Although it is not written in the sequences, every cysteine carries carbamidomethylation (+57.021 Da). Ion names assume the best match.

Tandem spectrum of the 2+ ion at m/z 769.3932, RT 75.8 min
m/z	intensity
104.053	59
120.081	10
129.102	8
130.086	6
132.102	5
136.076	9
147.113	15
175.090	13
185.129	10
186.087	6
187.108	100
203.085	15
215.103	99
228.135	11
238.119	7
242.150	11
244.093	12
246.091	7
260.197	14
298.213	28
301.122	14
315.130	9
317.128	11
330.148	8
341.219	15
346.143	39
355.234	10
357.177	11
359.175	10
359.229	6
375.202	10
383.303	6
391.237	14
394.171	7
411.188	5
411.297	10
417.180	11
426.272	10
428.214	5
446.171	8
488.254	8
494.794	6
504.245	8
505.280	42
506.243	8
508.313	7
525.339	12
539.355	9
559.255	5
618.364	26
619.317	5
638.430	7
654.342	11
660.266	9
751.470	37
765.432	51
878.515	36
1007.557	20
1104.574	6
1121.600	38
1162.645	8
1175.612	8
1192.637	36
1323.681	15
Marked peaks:
147.113  y1
260.197  y2
391.237  y3
505.280  y4
618.364  y5
765.432  y6
878.515  y7
1007.557  y8
1121.600  y9
1192.637  y10
1323.681  y11
215.103  b2
346.143  b3
417.180  b4
660.266  b6
129.102  y1-H2O
130.086  y1-NH3
488.254  y4-NH3
1104.574  y9-NH3
1175.612  y10-NH3
187.108  a2
175.090  internal MA-CO
186.087  internal AN
203.085  internal MA
228.135  internal IN
244.093  internal NE
246.091  internal NM
315.130  internal ANE
317.128  internal MAN
357.177  internal NEL
359.175  internal INM
375.202  internal FIN
428.214  internal ANEL
446.171  internal MANE
504.245  internal NELF
506.243  internal FINM
104.053  immonium M
120.081  immonium F
Candidates, best first:
1) DVMANELFINMLK	confident
Modifications: none | Chemical formula: C68H112N16O20S2 | Mass error: +2.5 ppm | Explained intensity: 75% | Backbone bonds with an ion: 11 of 12 | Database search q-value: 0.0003 | Source protein: Fructose-1,6-bisphosphatase isozyme 2 (LOC116299279, A0A6P8I5E0) | Protein positions: 71-83 | Precursor neutral mass: 1536.772 Da

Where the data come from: The sample analysed here came from Actinia fragacea. The sample: extract: SDT buffer protein extract, trypsin digest. Digest: trypsin. Setup: Q Exactive HF, HCD.